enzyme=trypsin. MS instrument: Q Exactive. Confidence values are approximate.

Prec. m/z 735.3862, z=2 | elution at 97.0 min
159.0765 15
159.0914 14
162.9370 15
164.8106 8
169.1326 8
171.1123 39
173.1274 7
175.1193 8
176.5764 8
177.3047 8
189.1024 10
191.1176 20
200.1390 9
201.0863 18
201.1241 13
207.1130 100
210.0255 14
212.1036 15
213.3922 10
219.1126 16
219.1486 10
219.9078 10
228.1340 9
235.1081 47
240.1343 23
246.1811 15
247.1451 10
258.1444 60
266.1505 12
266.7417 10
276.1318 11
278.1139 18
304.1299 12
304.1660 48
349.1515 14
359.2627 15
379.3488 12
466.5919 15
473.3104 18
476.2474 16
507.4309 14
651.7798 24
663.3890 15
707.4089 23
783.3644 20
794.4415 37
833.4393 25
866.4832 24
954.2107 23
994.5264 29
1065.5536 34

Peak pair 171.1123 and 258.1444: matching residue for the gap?
The residue matching the gap of 87.0321 is serine (S), residue mass 87.0320.

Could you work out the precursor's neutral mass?
Taking the proton mass 1.00728 off the m/z and then multiplying by 2 gives 1468.758 Da.

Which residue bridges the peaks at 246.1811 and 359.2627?
The spacing comes out at 113.0816. That corresponds to leucine or isoleucine (L/I), residue mass 113.0841.

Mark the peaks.
246.1811: y2
359.2627: y3
473.3104: y4
707.4089: y6
794.4415: y7
994.5264: y9
1065.5536: y10
171.1123: b2
258.1444: b3
476.2474: b5
240.1343: b3-H2O
349.1515: internal AYN

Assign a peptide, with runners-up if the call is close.
GLSFAEASAYNLVK
Probability: 99%

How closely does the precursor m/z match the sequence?
Error +1.1 ppm vs. calculated m/z 735.3854.